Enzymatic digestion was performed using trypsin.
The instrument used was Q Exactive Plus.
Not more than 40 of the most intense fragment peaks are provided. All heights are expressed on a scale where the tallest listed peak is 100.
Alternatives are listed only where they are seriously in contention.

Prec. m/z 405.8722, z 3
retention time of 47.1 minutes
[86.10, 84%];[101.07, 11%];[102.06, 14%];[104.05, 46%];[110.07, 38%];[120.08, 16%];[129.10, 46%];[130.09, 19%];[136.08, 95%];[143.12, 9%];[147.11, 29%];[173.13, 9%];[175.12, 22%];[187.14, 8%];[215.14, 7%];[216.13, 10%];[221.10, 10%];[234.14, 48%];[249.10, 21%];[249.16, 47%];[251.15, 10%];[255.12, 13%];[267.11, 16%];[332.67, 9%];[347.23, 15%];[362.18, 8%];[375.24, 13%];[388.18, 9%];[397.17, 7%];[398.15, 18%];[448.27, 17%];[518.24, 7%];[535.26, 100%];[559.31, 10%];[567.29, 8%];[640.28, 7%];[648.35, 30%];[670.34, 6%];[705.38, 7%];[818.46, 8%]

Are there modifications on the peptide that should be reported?
Yes. Present: deamidation on Q2.

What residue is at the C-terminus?
Lysine, i.e. K.

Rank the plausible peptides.
MQ(deam)HLEQTLSK
Conf.: fairly high
Other candidates: none

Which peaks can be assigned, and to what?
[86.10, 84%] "immonium L/I";[101.07, 11%] "immonium Q";[102.06, 14%] "immonium E";[104.05, 46%] "immonium M";[110.07, 38%] "immonium H";[120.08, 16%] "none";[129.10, 46%] "y(1)-H2O";[130.09, 19%] "y(1)-NH3";[136.08, 95%] "none";[143.12, 9%] "none";[147.11, 29%] "y(1)";[173.13, 9%] "none";[175.12, 22%] "none";[187.14, 8%] "none";[215.14, 7%] "none";[216.13, 10%] "y(2)-H2O";[221.10, 10%] "none";[234.14, 48%] "y(2)";[249.10, 21%] "none";[249.16, 47%] "none";[251.15, 10%] "none";[255.12, 13%] "none";[267.11, 16%] "none";[332.67, 9%] "none";[347.23, 15%] "y(3)";[362.18, 8%] "none";[375.24, 13%] "none";[388.18, 9%] "none";[397.17, 7%] "none";[398.15, 18%] "b(3)";[448.27, 17%] "y(4)";[518.24, 7%] "none";[535.26, 100%] "none";[559.31, 10%] "y(5)-NH3";[567.29, 8%] "none";[640.28, 7%] "b(5)";[648.35, 30%] "none";[670.34, 6%] "none";[705.38, 7%] "y(6)";[818.46, 8%] "y(7)"